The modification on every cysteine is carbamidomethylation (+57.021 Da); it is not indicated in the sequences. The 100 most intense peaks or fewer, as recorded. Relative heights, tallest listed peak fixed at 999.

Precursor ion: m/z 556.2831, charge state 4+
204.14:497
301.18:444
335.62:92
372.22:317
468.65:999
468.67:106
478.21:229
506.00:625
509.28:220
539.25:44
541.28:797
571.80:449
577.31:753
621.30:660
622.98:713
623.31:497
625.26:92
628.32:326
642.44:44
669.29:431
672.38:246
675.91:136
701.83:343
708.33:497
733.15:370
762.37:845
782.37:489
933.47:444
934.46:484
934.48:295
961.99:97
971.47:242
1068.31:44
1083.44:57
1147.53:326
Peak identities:
204.14 y2 +GK
301.18 y3 +P
372.22 y4 +A
509.28 y5 +H
933.47 y17²⁺
961.99 y18²⁺ +G
541.28 b11²⁺
934.48 b10-H2O
Sequences that fit:
* TTPGPTGRPSEWGEFLHAPGK (90%)
Chemical formula: C100H148N28O30; Monoisotopic mass: 2221.0916 Da; Error: +5.2 ppm; Explained intensity: 23%; Bond coverage: 7 of 20; Protein: Dynamin-related GTPase (CHLRE_17g724150v5, A0A2K3CQI1); Protein positions: 82-102; Species: Chlamydomonas reinhardtii; Neutral mass: 2221.103 Da

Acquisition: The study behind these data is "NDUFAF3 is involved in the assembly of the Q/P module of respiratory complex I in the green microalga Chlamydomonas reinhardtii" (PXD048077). Sample source (organism): Chlamydomonas reinhardtii. Sample details: material: purified mitochondria; extract: immunoprecipitation eluate. The enzyme used for digestion was trypsin. Instrument for these spectra: Q Exactive.